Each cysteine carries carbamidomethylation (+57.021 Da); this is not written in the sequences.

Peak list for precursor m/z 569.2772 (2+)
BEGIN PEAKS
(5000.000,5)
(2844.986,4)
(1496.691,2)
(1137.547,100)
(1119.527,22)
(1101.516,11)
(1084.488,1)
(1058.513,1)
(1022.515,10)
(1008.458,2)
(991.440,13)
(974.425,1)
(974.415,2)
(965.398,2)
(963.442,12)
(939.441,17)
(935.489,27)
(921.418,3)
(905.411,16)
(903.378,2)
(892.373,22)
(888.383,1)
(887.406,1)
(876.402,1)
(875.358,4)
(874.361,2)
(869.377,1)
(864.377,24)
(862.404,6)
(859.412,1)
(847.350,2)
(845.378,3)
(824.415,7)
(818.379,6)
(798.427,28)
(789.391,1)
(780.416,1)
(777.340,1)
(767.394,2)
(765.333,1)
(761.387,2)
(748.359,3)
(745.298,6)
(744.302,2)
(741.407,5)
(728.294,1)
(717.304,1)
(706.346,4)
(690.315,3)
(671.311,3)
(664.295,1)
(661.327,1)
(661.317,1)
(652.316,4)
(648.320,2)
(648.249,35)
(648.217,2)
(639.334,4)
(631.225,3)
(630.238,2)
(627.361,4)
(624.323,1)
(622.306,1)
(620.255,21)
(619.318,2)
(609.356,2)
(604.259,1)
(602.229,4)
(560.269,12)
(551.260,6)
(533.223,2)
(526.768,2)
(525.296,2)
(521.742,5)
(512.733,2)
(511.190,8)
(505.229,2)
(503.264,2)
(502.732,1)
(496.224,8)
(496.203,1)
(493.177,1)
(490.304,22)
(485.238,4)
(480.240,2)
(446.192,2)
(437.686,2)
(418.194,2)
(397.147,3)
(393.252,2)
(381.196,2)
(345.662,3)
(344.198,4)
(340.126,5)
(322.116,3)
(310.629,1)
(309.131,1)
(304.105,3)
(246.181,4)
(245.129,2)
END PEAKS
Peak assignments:
m/z 246.181: y2
m/z 393.252: y3
m/z 490.304: y4
m/z 627.361: y5
m/z 741.407: y6
m/z 798.427: y7
m/z 935.489: y8
m/z 1022.515: y9
m/z 340.126: b3
m/z 397.147: b4
m/z 511.190: b5
m/z 648.249: b6
m/z 745.298: b7
m/z 892.373: b8
m/z 991.440: b9
m/z 496.224: b9 2+
m/z 322.116: b3-H2O
m/z 493.177: b5-H2O
m/z 630.238: b6-H2O
m/z 631.225: b6-NH3
m/z 874.361: b8-H2O
m/z 437.686: b8-H2O 2+
m/z 974.415: b9-NH3
m/z 620.255: a6
m/z 717.304: a7
m/z 864.377: a8
m/z 963.442: a9
m/z 560.269: precursor-H2O 2+
m/z 1137.547: precursor
m/z 309.131: internal HGN
m/z 344.198: internal PFV
m/z 446.192: internal HGNH
Proposed sequence: DSHGNHPFVK [0.99]
PTMs: none
Elemental formula: C50H72N16O15
Monoisotopic mass: 1136.5363 Da
Explained intensity: 64%
Bonds covered: 9 of 9
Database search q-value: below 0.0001
Precursor neutral mass: 1136.540 Da

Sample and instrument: The sample comes from Adineta vaga. Sample conditions: material: whole animal soluble protein extract. The enzyme used for digestion was trypsin. Instrument of acquisition: timsTOF Pro.